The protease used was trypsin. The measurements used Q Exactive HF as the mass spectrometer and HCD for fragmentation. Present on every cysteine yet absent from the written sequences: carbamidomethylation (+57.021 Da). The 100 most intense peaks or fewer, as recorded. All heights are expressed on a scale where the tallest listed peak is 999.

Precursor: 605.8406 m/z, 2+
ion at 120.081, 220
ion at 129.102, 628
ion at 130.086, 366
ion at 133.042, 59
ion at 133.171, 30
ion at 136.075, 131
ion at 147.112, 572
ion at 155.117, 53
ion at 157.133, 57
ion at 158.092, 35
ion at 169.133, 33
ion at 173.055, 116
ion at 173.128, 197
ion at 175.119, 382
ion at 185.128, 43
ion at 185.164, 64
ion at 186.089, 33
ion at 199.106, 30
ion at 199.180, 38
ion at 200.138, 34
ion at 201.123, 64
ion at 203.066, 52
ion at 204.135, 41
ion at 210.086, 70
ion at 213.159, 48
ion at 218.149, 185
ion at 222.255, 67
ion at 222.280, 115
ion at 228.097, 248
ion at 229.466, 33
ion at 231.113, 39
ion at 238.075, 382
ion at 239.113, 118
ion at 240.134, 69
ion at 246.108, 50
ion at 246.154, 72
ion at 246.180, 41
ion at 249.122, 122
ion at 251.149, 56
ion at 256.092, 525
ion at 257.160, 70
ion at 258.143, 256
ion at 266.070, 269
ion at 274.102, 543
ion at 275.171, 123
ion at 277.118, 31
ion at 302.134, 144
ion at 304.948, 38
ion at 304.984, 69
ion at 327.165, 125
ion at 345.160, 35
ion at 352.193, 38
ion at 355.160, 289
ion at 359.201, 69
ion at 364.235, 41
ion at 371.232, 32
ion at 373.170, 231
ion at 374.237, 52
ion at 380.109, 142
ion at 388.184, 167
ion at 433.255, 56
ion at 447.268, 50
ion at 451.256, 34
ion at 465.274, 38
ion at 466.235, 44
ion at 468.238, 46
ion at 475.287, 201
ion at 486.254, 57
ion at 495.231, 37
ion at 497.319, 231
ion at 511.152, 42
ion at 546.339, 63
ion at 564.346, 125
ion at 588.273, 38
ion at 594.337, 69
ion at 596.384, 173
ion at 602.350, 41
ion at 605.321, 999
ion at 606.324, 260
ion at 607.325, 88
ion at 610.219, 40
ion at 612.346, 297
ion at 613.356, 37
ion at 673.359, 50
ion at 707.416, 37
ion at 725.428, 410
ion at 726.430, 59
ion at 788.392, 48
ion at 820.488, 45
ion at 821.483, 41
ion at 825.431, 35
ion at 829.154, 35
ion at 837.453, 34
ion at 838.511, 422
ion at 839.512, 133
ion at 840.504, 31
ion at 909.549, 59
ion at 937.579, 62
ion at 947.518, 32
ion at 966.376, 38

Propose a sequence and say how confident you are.
- DGTVIIHTVQK [0.99]

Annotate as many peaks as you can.
129.102 y1-H2O, 147.112 y1, 274.102 b3, 256.092 b3-H2O, 838.511 y7, 725.428 y6, 130.086 y1-NH3, 612.346 y5, 355.160 b4-H2O, 258.143 y2-NH3, 373.170 b4, 475.287 y4, 173.128 int TV-CO, 839.512 y7 M+1, 275.171 y2, 239.113 int HT, 173.055 b2, 257.160 y2-H2O, 594.337 y5-H2O, 201.123 int TV, 185.164 int VI-CO, 937.579 y8, 726.430 y6 M+1, 486.254 b5, 251.149 int IH, 374.237 y3, 246.108 a3, 213.159 int VI, 466.235 int HTVQ, 364.235 int IIH, 707.416 y6-H2O

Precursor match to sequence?
The computed m/z is 605.8431; the error is therefore -4.2 ppm.

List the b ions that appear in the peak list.
b2, b3, b4 and b5.

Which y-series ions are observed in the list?
y1, y2, y3, y4, y5, y6, y7 and y8.